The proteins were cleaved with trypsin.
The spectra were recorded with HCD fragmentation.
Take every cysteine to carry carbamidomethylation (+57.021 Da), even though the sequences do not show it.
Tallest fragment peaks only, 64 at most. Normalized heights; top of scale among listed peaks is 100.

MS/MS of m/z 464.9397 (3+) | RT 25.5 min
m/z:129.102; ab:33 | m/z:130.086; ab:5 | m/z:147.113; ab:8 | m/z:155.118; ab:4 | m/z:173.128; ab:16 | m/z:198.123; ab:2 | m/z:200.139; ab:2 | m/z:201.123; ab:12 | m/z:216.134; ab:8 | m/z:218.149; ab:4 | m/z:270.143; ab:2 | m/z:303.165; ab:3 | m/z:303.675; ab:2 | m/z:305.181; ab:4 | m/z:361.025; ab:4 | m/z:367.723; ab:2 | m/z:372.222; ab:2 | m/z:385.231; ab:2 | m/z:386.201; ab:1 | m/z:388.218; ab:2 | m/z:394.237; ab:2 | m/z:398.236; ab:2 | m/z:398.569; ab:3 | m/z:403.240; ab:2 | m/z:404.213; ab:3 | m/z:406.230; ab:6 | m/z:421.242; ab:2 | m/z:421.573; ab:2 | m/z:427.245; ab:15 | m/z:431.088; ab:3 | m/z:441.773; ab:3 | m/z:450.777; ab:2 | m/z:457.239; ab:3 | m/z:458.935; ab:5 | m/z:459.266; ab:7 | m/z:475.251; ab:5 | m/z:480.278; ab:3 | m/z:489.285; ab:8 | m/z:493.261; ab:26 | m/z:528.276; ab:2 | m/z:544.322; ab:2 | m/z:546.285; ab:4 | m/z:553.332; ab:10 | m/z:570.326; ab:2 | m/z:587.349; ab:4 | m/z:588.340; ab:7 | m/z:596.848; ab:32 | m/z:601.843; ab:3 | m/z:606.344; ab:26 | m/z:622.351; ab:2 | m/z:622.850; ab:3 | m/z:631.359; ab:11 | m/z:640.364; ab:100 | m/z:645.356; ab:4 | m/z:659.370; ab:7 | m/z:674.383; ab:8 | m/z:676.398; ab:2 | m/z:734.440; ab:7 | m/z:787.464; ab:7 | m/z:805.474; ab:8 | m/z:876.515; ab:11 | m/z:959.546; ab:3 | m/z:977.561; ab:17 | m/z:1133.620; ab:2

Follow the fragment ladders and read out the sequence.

Since the precursor at m/z 464.9397 has charge 3+, its neutral mass is 1391.797 Da.

y series from the C-terminal end, starting value H2O + H+ (19.018):
y1 147.113: +128.095 = K
y2 218.149: +71.036 = A
y3 305.181: +87.032 = S
y4 406.230: +101.049 = T
y5 493.261: +87.031 = S
y6 606.344: +113.083 = L/I
y7 734.440: +128.096 = K
y8 805.474: +71.034 = A
y9 876.515: +71.041 = A
y10 977.561: +101.046 = T
MH+ minus the last y ion: 415.24 = a gap that this step does not resolve

b series from the N-terminal end, starting value H+ (1.007):
b2 201.123: +200.116 = perhaps L/I + S, or T + V (order unknown)
b? 588.340: +387.217 = a gap that this step does not resolve
b? 659.370: +71.030 = A
b? 787.464: +128.094 = K

Between the cleavages of b 201.123 and y 977.561, by the precursor mass: 215.13 = perhaps K + S (order unknown)

Putting the steps together: <200.116><215.13>TAAKLSTSAK. This is not a full sequence. Read L as L or I.

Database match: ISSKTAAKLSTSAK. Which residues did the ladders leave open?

200.116: IS, 200.116 by calculation
215.13: SK, 215.127 by calculation
The whole peptide comes to 1391.798 Da, against 1391.797 measured.

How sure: almost certain
Fragment matches:
129.102 → y1-H2O
130.086 → y1-NH3
147.113 → y1
173.128 → a2
198.123 → internal-SK-H2O
200.139 → y2-H2O
201.123 → b2
216.134 → internal-SK
218.149 → y2
270.143 → b3-H2O
303.165 → internal-SSK
303.675 → y6(2+)
305.181 → y3
367.723 → y7(2+)
372.222 → internal-KTAA
385.231 → b8-H2O(2+)
388.218 → y4-H2O
394.237 → b8(2+)
398.236 → b4-H2O
403.240 → y8(2+)
404.213 → internal-SSKT
406.230 → y4
427.245 → y13(3+)
441.773 → b9-H2O(2+)
450.777 → b9(2+)
458.935 → parent-H2O(3+)
459.266 → parent-NH3(3+)
475.251 → y5-H2O
480.278 → y10-H2O(2+)
489.285 → y10(2+)
493.261 → y5
544.322 → y11-H2O(2+)
553.332 → y11(2+)
570.326 → b6-H2O
588.340 → b6
596.848 → y12(2+)
606.344 → y6
631.359 → y13-H2O(2+)
640.364 → y13(2+)
659.370 → b7
734.440 → y7
787.464 → b8
805.474 → y8
876.515 → y9
959.546 → y10-H2O
977.561 → y10